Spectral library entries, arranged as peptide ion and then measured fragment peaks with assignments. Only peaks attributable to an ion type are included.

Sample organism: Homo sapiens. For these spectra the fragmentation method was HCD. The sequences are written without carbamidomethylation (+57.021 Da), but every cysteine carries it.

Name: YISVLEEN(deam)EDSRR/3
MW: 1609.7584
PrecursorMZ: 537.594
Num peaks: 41
102.055 21 immonium E
112.087 4 immonium R-NH3
136.076 100 immonium Y
158.092 8 y1-NH3
159.113 10 internal-SV-CO
169.097 5 internal-SV-H2O
173.129 7 internal-IS-CO
175.119 30 y1
183.113 2 internal-IS-H2O
187.108 11 internal-SV
201.123 10 internal-IS
209.629 4 y3²⁺
215.139 6 internal-LE-CO
217.082 7 internal-EN(deam)-CO
241.082 2 internal-EE-H2O
243.134 8 internal-LE
245.076 2 internal-EN(deam)
249.160 72 a2
259.093 2 internal-EE
277.155 14 b2
300.189 3 internal-ISV
331.220 2 y2
331.664 18 y5²⁺
346.176 4 b3-H2O
372.176 4 internal-LEE
389.178 11 y6²⁺
418.255 8 y3
429.234 2 internal-SVLE
444.696 2 y7-H2O²⁺
453.698 6 y7²⁺
516.256 2 y4-NH3
518.219 2 y8²⁺
533.276 2 y4
574.763 11 y9²⁺
624.296 6 y10²⁺
644.315 3 y5-H2O
645.299 2 y5-NH3
658.805 2 y11-H2O²⁺
662.324 8 y5
667.812 53 y11²⁺
724.347 5 y12²⁺
Probability: 99%

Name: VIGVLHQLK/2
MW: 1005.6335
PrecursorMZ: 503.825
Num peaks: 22
129.102 5 y1-H2O
130.087 2 y1-NH3
147.113 3 y1
185.165 93 a2
213.160 28 b2
251.150 1 internal-LH
260.198 1 y2
266.126 2 internal-HQ
270.182 19 b3
341.255 10 a4
369.250 5 b4
370.248 2 y3-H2O
371.229 2 y3-NH3
379.207 2 internal-LHQ
383.267 1 internal-IGVL
388.256 5 y3
525.318 17 y4
638.398 28 y5
737.468 6 y6
777.469 2 y7-NH3
794.489 100 y7
907.571 2 y8
Probability: 99%

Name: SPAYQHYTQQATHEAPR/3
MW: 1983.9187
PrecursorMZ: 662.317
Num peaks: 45
110.072 32 immonium H
136.076 47 immonium Y
157.097 37 a2
158.093 10 y1-NH3
169.097 9 internal-PA
175.119 100 y1
185.093 32 b2
238.118 29 b3-H2O
255.146 6 y2-NH3
256.130 49 b3
272.172 24 y2
301.130 16 internal-HY
305.158 32 y5²⁺
343.208 37 y3
355.680 10 y6²⁺
382.193 7 y7-H2O²⁺
391.199 21 y7²⁺
472.254 41 y4
510.747 7 y9-NH3²⁺
530.230 8 b5-NH3
577.277 9 y14³⁺
600.949 19 y15³⁺
609.317 57 y5
633.308 52 y16³⁺
638.300 9 b11²⁺
651.314 30 y11²⁺
656.313 25 parent-H2O³⁺
656.641 42 parent-NH3³⁺
666.303 7 b6-H2O
710.357 46 y6
710.839 10 y12-H2O²⁺
719.843 54 y12²⁺
774.870 29 y13-H2O²⁺
775.368 38 y13-NH3²⁺
781.392 42 y7
783.869 9 y13²⁺
856.394 8 y14-H2O²⁺
865.407 25 y14²⁺
900.927 23 y15²⁺
901.424 40 y15²⁺ iso1
909.446 23 y8
1037.522 9 y9
1121.555 8 y10-NH3
1138.566 32 y10
1301.640 10 y11
Probability: 99%

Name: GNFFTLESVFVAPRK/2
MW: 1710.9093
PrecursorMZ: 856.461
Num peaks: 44
120.081 100 immonium F
129.103 15 y1-H2O
155.045 15 b2-NH3
169.098 4 internal-AP
172.072 53 b2
187.144 12 internal-TL-CO
197.129 7 internal-TL-H2O
215.140 11 internal-TL
221.129 5 internal-FT-CO
231.114 8 internal-FT-H2O
243.135 5 internal-LE
249.124 10 internal-FT
254.162 9 internal-PR
267.150 18 internal-FF-CO
291.145 8 a3
295.145 8 internal-FF
301.126 5 b3-H2O
302.115 8 b3-NH3
303.215 6 y2
319.141 50 b3
378.181 13 internal-FFT-H2O
383.241 19 y3-NH3
396.193 7 internal-FFT
400.267 50 y3
409.187 3 internal-NFF
449.184 7 b4-NH3
454.279 7 y4-NH3
471.305 82 y4
550.233 9 b5-NH3
567.257 6 b5
570.374 34 y5
662.329 7 b6-H2O
680.337 5 b6
700.417 4 y6-NH3
717.442 95 y6
816.510 30 y7
903.543 86 y8
1014.569 8 y9-H2O
1032.584 78 y9
1145.670 49 y10
1229.697 7 y11-NH3
1246.718 41 y11
1393.780 10 y12
1394.788 10 y12 iso1
Probability: 99%

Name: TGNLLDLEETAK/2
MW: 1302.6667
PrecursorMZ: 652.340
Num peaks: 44
129.102 10 y1-H2O
130.086 5 y1-NH3
131.082 4 a2
147.113 9 y1
159.076 14 b2
172.072 3 internal-GN
200.139 14 y2-H2O
201.123 4 y2-NH3
215.139 2 internal-LE-CO
218.149 7 y2
228.134 11 internal-NL
229.118 3 internal-LD
243.134 5 internal-LE
245.124 4 a3
255.109 3 b3-H2O
259.092 1 internal-EE
273.119 70 b3
285.155 5 internal-GNL
319.197 13 y3
341.218 3 internal-NLL
342.201 1 internal-LLD
358.163 3 internal-DLE
358.207 19 a4
368.193 3 b4-H2O
369.176 5 b4-NH3
386.203 25 b4
430.228 4 y4-H2O
448.241 13 y4
471.291 4 a5
482.262 7 b5-NH3
487.202 1 internal-DLEE
499.288 5 b5
559.276 2 y5-H2O
577.282 17 y5
597.290 2 b6-NH3
643.331 5 parent-H2O²⁺
690.365 30 y6
787.382 2 y7-H2O
805.393 96 y7
918.477 100 y8
1031.561 23 y9
1128.586 2 y10-NH3
1145.608 5 y10
1202.627 3 y11
Probability: 99%

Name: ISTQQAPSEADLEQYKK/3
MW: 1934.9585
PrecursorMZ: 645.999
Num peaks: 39
129.104 7 y1-H2O
130.088 3 y1-NH3
147.114 5 y1
173.131 7 a2
183.115 4 b2-H2O
189.089 4 internal-ST
200.105 4 internal-QA
201.125 9 b2
212.106 6 internal-TQ-H2O
230.116 21 internal-TQ
257.127 4 internal-QQ
328.166 6 internal-QQA
358.175 6 internal-TQQ
385.176 4 internal-APSE
404.736 6 y6²⁺
429.214 6 internal-TQQA
500.205 6 internal-PSEAD
540.276 4 b5-H2O
566.331 7 y4
605.807 6 y10²⁺
640.335 5 parent-NH3³⁺
654.333 100 y11²⁺
689.852 78 y12²⁺
695.382 21 y5
744.878 20 y13-H2O²⁺
745.370 56 y13-NH3²⁺
753.878 37 y13²⁺
808.455 13 y6
808.909 16 y14-H2O²⁺
809.406 21 y14-NH3²⁺
817.915 7 y14²⁺
868.438 19 y15²⁺
911.949 31 y16²⁺
923.485 27 y7
994.522 9 y8
1123.572 7 y9
1210.610 7 y10
1307.653 56 y11
1378.704 8 y12
Probability: 99%